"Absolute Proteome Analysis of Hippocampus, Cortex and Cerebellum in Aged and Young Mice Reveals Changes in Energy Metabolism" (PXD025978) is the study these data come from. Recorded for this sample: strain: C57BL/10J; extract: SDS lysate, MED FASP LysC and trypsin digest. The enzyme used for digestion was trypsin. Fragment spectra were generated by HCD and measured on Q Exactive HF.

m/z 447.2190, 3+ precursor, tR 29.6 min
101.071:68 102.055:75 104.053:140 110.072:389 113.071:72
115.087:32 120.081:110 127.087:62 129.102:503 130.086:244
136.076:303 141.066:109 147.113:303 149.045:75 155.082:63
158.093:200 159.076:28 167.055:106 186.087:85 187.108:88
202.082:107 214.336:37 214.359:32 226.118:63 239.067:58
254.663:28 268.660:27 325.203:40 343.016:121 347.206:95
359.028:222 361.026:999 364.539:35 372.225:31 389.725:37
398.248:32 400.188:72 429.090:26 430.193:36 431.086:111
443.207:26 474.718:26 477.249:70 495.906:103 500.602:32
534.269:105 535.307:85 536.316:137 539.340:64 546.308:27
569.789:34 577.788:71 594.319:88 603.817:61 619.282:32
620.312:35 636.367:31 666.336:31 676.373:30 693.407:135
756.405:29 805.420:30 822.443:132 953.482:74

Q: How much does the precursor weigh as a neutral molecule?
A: First m/z − 1.00728, then × 3: 1338.635 Da.

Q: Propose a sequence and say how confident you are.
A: NASNMEYRINK
Probability: 99%
Not ruled out: none in contention

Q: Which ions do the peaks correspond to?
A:
| m/z | ion |
|---|---|
| 102.06 | imm(E) |
| 104.05 | imm(M) |
| 129.10 | y1-H2O |
| 130.09 | y1-NH3 |
| 136.08 | imm(Y) |
| 147.11 | y1 |
| 158.09 | a2 |
| 186.09 | b2 |
| 347.21 | y5^2 |
| 477.25 | y7^2 |
| 534.27 | y8^2 |
| 577.79 | y9^2 |
| 676.37 | y5-NH3 |
| 693.41 | y5 |
| 805.42 | y6-NH3 |
| 822.44 | y6 |
| 953.48 | y7 |

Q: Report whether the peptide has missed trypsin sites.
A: 1, namely after R8.